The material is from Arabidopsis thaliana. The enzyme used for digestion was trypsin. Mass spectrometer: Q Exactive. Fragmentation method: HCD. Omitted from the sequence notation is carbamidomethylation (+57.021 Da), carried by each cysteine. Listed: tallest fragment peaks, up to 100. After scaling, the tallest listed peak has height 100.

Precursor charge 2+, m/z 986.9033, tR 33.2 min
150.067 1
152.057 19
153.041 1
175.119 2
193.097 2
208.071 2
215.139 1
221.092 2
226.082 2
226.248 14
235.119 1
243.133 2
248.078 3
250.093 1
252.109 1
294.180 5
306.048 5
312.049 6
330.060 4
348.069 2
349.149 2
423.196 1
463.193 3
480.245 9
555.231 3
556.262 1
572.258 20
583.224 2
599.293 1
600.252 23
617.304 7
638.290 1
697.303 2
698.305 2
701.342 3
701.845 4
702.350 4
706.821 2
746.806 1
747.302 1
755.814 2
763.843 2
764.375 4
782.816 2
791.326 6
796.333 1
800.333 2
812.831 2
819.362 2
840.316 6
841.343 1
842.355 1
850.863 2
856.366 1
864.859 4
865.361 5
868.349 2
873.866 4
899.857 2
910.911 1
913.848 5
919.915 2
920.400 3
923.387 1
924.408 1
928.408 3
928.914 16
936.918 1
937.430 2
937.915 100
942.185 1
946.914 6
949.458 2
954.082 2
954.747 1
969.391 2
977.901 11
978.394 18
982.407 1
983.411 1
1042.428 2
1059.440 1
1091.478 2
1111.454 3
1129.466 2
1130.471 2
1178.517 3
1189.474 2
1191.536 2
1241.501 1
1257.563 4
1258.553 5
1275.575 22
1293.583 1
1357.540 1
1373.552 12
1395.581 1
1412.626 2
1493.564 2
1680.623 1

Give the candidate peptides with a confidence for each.
1. GYQNHPSGSNS(ph)FHGEFK (confidence 85%)
2. GYQNHPSGS(ph)NSFHGEFK (confidence 15%)
The fragments leave the site open.

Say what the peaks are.
p-H3PO4^2+ 937.92
b5 600.25
y12-H3PO4 1275.58
a5 572.26
p-NH3^2+ 978.39
y12 1373.55
p-H2O^2+ 977.90
y4 480.25
y5 617.30
b15-H3PO4^2+ 791.33
b15^2+ 840.32
y2 294.18
b16^2+ 913.85
b16-H3PO4^2+ isotope 865.36
y6 764.38
b16-H3PO4^2+ 864.86
b11-H3PO4 1111.45
b4 463.19
y11-H3PO4 1178.52
b13 1493.56
y13-H3PO4^2+ 706.82
y10-H3PO4 1091.48
b3 349.15
b5-NH3 583.22
b13-H3PO4^2+ 698.31
y13^2+ 755.81
b10 1042.43
y14-H3PO4^2+ 763.84
b6 697.30
y10 1189.47
b2 221.09
y14^2+ 812.83
y15-NH3^2+ 868.35
a2 193.10
y13-H3PO4 1412.63
y12-H3PO4^2+ 638.29
b13-H3PO4 1395.58
y5-H2O 599.29
internal-NH 252.11
y13-NH3^2+ 747.30
internal-HP 235.12
y13-H2O^2+ 746.81

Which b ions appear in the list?
b2, b3, b4, b5, b6, b10, b13, b15 and b16.

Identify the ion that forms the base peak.
m/z 937.915 is assigned as p-H3PO4^2+, that is, the whole peptide after loss of phosphoric acid.

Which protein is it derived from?
ARF guanine-nucleotide exchange factor GNL1 (GNL1, Q9FLY5), residues 2 to 18; the same sequence is also encoded elsewhere (other genes: 2).